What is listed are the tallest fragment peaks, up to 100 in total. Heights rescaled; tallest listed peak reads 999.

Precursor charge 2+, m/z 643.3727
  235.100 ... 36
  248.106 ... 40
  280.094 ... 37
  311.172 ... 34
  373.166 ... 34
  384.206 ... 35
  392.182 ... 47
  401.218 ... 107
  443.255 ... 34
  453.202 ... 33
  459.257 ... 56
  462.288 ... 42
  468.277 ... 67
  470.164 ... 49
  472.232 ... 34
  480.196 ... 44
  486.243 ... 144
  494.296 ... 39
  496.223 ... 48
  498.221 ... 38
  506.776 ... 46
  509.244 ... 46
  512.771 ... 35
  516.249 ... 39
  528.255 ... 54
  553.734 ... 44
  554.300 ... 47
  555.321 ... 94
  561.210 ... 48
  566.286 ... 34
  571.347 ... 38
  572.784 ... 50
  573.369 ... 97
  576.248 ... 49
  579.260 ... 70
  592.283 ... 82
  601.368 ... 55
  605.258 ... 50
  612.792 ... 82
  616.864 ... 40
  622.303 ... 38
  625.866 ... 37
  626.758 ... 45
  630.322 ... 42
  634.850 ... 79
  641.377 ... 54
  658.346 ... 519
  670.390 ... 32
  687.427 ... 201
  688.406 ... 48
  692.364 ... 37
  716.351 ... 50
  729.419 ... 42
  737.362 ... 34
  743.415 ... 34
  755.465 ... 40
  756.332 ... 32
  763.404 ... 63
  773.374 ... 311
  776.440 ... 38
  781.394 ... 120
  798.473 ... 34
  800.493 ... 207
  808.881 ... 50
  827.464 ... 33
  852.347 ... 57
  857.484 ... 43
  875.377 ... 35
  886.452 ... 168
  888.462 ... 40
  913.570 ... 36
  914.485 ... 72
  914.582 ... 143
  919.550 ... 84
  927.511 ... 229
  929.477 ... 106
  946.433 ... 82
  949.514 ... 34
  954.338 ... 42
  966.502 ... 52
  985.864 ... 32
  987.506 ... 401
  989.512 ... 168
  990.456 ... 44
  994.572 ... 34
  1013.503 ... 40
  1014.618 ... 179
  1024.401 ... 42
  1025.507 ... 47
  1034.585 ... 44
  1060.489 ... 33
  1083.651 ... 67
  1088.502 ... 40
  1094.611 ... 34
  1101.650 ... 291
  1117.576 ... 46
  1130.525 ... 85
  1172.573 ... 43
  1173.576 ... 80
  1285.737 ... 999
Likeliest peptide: SPSTLLNLTALR [0.99]
Mods: none
Mass error: -7.2 ppm
Source protein: S-adenosyl-L-methionine-dependent methyltransferase (PDIGIT_LOCUS1222, A0A9W4U5T5)
Location: 41-52
Precursor neutral mass: 1284.731 Da
Order not fixed by the main ion series: S1-P2, L8-T9, A10-R12
Labelled peaks:
- 373.166: b4
- 443.255: y4-NH3
- 486.243: b5
- 573.369: y5
- 634.850: precursor-NH3^2
- 670.390: y6-NH3
- 687.427: y6
- 800.493: y7
- 913.570: y8
- 927.511: b9
- 1014.618: y9
- 1083.651: y10-H2O
- 1094.611: b11-NH3
- 1101.650: y10
- 1285.737: precursor

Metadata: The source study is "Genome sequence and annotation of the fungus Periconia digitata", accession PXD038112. The material is from Periconia digitata. The sample: strain: Y3 (CNCM I-4278); material: mycelium. The digestion used trypsin. Mass spectrometer: timsTOF Pro.